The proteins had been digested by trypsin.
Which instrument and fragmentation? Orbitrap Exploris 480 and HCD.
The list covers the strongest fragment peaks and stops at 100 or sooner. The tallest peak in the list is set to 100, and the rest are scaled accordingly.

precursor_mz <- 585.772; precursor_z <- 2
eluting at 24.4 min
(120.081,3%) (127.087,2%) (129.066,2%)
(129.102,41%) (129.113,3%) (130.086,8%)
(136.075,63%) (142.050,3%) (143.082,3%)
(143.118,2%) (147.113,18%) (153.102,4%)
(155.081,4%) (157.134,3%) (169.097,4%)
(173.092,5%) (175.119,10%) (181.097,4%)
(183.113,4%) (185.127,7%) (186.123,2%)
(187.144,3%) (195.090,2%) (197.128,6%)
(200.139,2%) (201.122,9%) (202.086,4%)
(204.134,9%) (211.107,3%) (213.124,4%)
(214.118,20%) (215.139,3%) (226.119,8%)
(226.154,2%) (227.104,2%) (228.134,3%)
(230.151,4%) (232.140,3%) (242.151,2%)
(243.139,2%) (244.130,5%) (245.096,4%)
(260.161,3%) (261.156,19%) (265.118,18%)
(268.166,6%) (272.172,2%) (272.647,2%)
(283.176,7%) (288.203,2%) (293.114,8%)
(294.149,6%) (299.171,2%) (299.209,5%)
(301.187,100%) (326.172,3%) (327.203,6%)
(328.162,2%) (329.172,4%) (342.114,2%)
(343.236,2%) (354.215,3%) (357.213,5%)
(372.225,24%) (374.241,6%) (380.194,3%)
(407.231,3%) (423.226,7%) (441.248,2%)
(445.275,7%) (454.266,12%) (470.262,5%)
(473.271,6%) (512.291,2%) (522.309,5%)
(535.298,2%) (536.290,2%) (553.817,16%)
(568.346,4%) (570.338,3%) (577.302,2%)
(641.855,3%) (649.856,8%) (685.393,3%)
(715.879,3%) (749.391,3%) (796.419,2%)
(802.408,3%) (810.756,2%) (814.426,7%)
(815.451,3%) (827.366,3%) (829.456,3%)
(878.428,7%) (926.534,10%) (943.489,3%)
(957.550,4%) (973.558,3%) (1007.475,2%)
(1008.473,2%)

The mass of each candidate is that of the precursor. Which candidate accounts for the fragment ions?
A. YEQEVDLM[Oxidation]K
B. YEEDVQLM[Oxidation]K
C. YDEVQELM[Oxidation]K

B
b and y ions matched in the spectrum: 6 for A, 8 for B and 4 for C.

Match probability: 99%
Assigned peaks:
* 129.102 = y1-18
* 130.086 = y1-17
* 136.075 = immonium Y
* 147.113 = y1
* 230.151 = y2-64
* 265.118 = a2
* 293.114 = b2
* 294.149 = y2
* 343.236 = y3-64
* 407.231 = y3
* 535.298 = y4
* 685.393 = y6-64
* 749.391 = y6
* 878.428 = y7
* 1007.475 = y8
* 1008.473 = y8 isotope